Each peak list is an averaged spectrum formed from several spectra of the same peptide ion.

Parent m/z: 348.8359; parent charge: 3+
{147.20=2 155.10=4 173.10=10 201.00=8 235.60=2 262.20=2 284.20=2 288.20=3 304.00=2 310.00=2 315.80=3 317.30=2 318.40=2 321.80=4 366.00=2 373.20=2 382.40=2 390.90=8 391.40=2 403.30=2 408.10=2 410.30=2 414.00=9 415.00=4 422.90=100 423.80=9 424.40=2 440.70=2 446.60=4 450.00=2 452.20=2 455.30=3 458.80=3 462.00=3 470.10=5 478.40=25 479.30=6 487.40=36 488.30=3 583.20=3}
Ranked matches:
1. AENM[+15.9949]LWHK [very strong]
Modified residues: oxidation on M4; Chemical formula: C46H69N13O13S; Calculated mass: 1043.4859 Da; Explained intensity: 67%; Species: Escherichia coli; Order taken from the database: N3-M4, W6-K8
Fragment ions:
y3	470.10
y4	583.20
y6++	422.90
y7++	487.40
b2	201.00
b4	462.00
b5++	288.20
y7-H2O++	478.40
a2	173.10

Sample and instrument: Biological source: Escherichia coli. Frag. method: CID. Fragment tolerance: 0.5 m/z.